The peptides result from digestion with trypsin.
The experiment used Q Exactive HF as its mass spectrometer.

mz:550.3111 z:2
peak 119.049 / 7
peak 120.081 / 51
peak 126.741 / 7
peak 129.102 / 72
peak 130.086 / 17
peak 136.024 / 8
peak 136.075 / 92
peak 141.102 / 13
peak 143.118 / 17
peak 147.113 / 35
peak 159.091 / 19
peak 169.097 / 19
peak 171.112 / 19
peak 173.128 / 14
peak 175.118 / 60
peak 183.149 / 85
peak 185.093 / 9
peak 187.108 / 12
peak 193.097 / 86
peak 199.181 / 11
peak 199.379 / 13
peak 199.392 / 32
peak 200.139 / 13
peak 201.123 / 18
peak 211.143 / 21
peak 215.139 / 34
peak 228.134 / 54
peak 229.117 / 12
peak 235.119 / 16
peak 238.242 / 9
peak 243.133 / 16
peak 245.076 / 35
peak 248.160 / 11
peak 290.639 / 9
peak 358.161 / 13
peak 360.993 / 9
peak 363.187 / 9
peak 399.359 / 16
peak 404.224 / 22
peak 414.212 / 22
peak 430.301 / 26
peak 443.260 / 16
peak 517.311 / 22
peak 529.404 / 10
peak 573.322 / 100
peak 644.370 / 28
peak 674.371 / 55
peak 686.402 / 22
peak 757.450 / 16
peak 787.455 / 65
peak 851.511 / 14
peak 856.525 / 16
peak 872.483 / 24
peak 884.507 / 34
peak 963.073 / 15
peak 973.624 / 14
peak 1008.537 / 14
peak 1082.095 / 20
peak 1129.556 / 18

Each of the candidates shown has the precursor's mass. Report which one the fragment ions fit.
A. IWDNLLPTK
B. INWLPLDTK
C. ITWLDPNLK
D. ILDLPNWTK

INWLPLDTK (B). Count of matched b and y ions: 2 for A, 8 for B, 2 for C and 2 for D.

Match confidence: high, 99%
Assigned peaks: 129.102 [y1-H2O+], 130.086 [y1-NH3+], 147.113 [y1+], 159.091 [Imm-W], 200.139 [a2+], 228.134 [b2+], 248.160 [y2+], 363.187 [y3+], 414.212 [b3+], 573.322 [y5+], 686.402 [y6+], 872.483 [y7+]